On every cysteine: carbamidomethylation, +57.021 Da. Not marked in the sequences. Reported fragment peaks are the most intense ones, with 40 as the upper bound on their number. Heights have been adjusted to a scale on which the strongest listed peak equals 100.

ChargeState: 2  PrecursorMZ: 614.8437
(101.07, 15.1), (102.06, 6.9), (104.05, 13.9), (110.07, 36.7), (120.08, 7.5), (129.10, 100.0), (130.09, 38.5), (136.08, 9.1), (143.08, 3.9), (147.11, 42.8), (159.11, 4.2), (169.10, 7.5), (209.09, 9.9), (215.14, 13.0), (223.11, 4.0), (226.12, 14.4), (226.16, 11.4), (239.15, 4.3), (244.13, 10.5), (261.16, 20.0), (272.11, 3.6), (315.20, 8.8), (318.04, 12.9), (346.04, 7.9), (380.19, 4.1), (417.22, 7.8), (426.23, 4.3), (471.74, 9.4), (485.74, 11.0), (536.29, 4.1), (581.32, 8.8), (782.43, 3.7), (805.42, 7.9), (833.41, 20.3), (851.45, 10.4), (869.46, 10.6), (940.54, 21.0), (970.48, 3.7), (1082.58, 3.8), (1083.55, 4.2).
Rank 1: ELHRFVSVNK
Est. probability: 99%
Modified residues: none | Elemental formula: C55H89N17O15 | Monoisotopic mass: 1227.6724 Da | Mass error: +0.4 ppm | Matched intensity: 59% | Backbone bonds with an ion: 6 of 9 | Protein match: Protein YIF1A (Yif1a, Q91XB7) | Organism: Mus musculus | Order taken from the database: E1-H3, F5-V6
Fragment ions: 102.06 [a1], 110.07 [H immonium], 120.08 [F immonium], 129.10 [y1-H2O], 130.09 [y1-NH3], 147.11 [y1], 215.14 [a2], 244.13 [y2-NH3], 261.16 [y2], 380.19 [b3], 426.23 [b7-H2O++], 536.29 [b4], 782.43 [b6], 851.45 [b7-H2O], 869.46 [b7], 1082.58 [b9]

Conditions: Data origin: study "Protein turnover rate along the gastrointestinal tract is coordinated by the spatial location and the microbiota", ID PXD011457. The sample material stems from Mus musculus. Conditions of this sample: fraction: SAX fraction pH 11. Peptides were produced with trypsin as the protease. MS2 fragmentation method: HCD.